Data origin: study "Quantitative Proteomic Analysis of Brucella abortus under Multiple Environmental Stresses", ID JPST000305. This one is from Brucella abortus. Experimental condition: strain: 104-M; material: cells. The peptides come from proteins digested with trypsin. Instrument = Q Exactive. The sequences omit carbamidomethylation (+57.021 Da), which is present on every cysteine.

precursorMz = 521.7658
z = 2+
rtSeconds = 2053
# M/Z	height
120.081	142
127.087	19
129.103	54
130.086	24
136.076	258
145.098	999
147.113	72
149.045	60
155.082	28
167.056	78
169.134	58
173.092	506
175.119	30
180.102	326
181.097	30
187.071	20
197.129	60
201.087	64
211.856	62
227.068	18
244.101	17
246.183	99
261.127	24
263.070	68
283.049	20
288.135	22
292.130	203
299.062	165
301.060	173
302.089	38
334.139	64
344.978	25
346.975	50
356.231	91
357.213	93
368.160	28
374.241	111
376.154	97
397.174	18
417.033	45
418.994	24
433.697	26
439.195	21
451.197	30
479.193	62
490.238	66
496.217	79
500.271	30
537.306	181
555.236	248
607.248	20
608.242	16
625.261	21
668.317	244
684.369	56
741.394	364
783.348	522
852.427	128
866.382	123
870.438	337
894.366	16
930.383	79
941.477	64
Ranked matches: {"TAEGFYQVK": 0.99}
PTMs: none
Formula: C48H71N11O15
Monoisotopic mass: 1041.5131 Da
Error: +3.8 ppm
Protein: Isocitrate lyase (aceA, Q57BR0)
Position in protein: 250-258
Protein's organism: Brucella abortus
Ions assigned: y1 at 147.11, y2 at 246.18, y3 at 374.24, y4 at 537.31, y5 at 684.37, y6 at 741.39, y7 at 870.44, y8 at 941.48, b2 at 173.09, y1-H2O at 129.10, y1-NH3 at 130.09, y3-H2O at 356.23, y3-NH3 at 357.21, y7-H2O at 852.43, b2-H2O at 155.08, a2 at 145.10, internal EG at 187.07, internal AE at 201.09, internal YQ at 292.13, internal EGF at 334.14, internal GFY at 368.16, internal GFYQ at 496.22, imm. F at 120.08, imm. Y at 136.08
Probable second peptide in the scan: LM[Oxidation]DLGCYR (2+), giving y1 at 175.12, b2 at 261.13, b3 at 376.15, y4 at 555.24, y5 at 668.32, y6 at 783.35, y7 at 930.38